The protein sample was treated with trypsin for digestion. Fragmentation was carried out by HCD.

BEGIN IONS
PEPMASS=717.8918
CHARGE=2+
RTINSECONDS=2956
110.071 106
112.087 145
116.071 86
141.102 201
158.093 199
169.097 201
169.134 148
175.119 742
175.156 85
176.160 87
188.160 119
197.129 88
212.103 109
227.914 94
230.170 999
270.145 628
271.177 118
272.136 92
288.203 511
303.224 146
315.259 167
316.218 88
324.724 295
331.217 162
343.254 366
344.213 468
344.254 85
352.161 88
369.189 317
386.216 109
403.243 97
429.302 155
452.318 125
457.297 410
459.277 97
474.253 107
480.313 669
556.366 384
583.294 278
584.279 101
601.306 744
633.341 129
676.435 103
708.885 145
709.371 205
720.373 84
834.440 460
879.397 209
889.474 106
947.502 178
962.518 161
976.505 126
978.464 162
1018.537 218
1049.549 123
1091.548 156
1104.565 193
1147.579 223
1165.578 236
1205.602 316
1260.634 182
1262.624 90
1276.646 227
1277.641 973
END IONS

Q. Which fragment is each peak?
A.
m/z 230.170: cleaved tag
m/z 175.119: y(1)
m/z 288.203: y(2)
m/z 1147.579: b(9)
m/z 1018.537: b(8)
m/z 709.371: precursor-NH3^2
m/z 158.093: y(1)-NH3
m/z 1104.565: y(10)
m/z 947.502: b(7)
m/z 331.217: b(1)
m/z 303.224: a(1)
m/z 708.885: precursor-H2O^2
m/z 112.087: R-NH3 immonium
m/z 633.341: b(4)
m/z 976.505: y(9)
m/z 271.177: y(2)-NH3
m/z 889.474: y(8)
m/z 459.277: b(2)
m/z 720.373: b(5)

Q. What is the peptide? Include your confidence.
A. [TMT6plex]-TQSSSNLAELR - near certain

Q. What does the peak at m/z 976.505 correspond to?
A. m/z 976.505 is y(9): the last 9 residues (SSSNLAELR), charge 1+.